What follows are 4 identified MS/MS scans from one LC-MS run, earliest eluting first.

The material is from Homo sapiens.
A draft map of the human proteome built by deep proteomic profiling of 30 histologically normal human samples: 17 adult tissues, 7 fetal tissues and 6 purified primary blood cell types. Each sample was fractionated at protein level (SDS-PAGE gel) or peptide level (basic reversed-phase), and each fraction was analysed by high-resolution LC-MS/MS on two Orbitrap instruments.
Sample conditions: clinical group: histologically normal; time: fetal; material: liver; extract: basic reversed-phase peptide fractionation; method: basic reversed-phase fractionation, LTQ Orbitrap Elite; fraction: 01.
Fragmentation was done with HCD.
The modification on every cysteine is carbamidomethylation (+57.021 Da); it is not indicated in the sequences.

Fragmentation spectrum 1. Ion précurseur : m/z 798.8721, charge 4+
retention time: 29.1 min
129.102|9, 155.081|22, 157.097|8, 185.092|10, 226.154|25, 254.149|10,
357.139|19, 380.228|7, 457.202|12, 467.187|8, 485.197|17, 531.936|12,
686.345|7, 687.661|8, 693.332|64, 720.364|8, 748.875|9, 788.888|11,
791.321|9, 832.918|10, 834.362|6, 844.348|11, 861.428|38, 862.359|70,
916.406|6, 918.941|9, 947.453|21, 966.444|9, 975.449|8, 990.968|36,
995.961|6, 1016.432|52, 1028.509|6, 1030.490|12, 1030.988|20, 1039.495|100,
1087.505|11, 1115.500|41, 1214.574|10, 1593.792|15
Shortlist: {"KMEEESGAPGVPSGN[Deamidated]GAPGPKGEGERPAQNEK": "probable, 90%"}
PTMs: deamidation on N15; Precursor neutral mass: 3191.459 Da
Annotation: y1-H2O at 129.102; int(PG) at 155.081; int(GV) at 157.097; int(PS) at 185.092; int(PK) at 226.154; int(PGV) at 254.149; int(PSGN[Deamidated]) at 357.139; int(PGPK) at 380.228; int(PSGN[Deamidated]GA) at 485.197; y15+++ at 531.936; y6 at 686.345; y21+++ at 693.332; y13++ at 720.364; y14++ at 748.875; y15-NH3++ at 788.888; b7 at 791.321; y16++ at 832.918; a8 at 834.362; b8-H2O at 844.348; y17++ at 861.428; b8 at 862.359; y18++ at 918.941; y19++ at 947.453; y20++ at 990.968; b10 at 1016.432; y9 at 1028.509; y21-H2O++ at 1030.490; y21-NH3++ at 1030.988; y21++ at 1039.495; a11 at 1087.505; b11 at 1115.500; y11 at 1214.574; y15 at 1593.792

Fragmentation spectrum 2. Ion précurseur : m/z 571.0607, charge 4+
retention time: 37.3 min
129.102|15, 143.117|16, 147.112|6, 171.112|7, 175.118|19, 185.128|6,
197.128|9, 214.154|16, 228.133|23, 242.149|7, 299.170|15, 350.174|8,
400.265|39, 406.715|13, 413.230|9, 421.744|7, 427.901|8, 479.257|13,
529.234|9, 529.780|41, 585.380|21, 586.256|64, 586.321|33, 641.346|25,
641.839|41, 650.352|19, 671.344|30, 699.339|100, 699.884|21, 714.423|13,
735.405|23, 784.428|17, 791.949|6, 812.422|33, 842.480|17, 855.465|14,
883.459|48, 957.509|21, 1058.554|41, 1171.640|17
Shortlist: {"RDAGEGLLAVQITDQEGKPKR": "confident, 99%"}
PTMs: none; Precursor neutral mass: 2280.214 Da
Annotation: int(GL-CO) at 143.117; int(GL) at 171.112; y1 at 175.118; int(LA) at 185.128; int(QI-CO) at 214.154; int(VQ) at 228.133; int(QI) at 242.149; int(AVQ) at 299.170; b7++ at 350.174; y3 at 400.265; b8++ at 406.715; y7-NH3++ at 413.230; y7++ at 421.744; y8++ at 479.257; b5 at 529.234; y9++ at 529.780; y5 at 585.380; b6 at 586.256; y10++ at 586.321; y11-H2O++ at 641.346; y11-NH3++ at 641.839; y11++ at 650.352; a7 at 671.344; b7 at 699.339; y12++ at 699.884; y6 at 714.423; y13++ at 735.405; a8 at 784.428; y14++ at 791.949; b8 at 812.422; y7 at 842.480; a9 at 855.465; b9 at 883.459; y8 at 957.509; y9 at 1058.554; y10 at 1171.640

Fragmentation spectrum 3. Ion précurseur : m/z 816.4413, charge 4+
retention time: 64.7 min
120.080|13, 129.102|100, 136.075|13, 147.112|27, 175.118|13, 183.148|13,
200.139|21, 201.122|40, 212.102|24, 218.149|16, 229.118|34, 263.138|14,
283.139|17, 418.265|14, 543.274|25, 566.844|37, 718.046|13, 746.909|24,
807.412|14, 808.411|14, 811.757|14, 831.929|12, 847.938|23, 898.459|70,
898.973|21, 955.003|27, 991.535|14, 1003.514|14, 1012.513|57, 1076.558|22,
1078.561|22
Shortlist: {"REELKRDLAKDITSDTSGDFRNALLSLAK": "probable, 90%"}
PTMs: none; Precursor neutral mass: 3261.736 Da
Annotation: imm(F) at 120.080; y1-H2O at 129.102; y1 at 147.112; y2-H2O at 200.139; y2-NH3 at 201.122; y2 at 218.149; int(DL) at 229.118; y4 at 418.265; y10++ at 566.844; y20+++ at 718.046; y14++ at 746.909; y16++ at 847.938; y17++ at 898.459; y18++ at 955.003; y19-H2O++ at 1003.514; y19++ at 1012.513; y20++ at 1076.558

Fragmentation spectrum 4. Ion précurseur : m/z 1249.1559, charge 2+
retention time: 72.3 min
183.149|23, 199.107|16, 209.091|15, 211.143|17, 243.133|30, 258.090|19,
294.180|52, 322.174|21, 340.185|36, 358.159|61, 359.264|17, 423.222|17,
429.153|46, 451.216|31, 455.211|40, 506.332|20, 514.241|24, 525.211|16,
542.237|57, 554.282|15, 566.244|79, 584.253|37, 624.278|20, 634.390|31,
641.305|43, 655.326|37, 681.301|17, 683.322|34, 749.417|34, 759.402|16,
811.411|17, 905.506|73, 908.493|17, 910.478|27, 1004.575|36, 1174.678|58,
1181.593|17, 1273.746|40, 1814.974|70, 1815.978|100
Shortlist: {"EPIEDVPCGNIVGLVGVDQFLVK": "confident, 99%"}
PTMs: only the fixed ones; Precursor neutral mass: 2496.297 Da
Annotation: int(PI-CO) at 183.149; a2 at 199.107; b2-H2O at 209.091; int(PI) at 211.143; int(IE) at 243.133; int(PC) at 258.090; b3-H2O at 322.174; b3 at 340.185; int(IED) at 358.159; y3 at 359.264; int(PCGN) at 429.153; b4-H2O at 451.216; int(PIED) at 455.211; y4 at 506.332; int(PCGNI) at 542.237; int(PIEDV) at 554.282; b5-H2O at 566.244; b5 at 584.253; y5 at 634.390; int(PCGNIV) at 641.305; a6 at 655.326; b6 at 683.322; y6 at 749.417; y8 at 905.506; y9 at 1004.575; y11 at 1174.678; y12 at 1273.746; y17 at 1814.974; y17 M+1 at 1815.978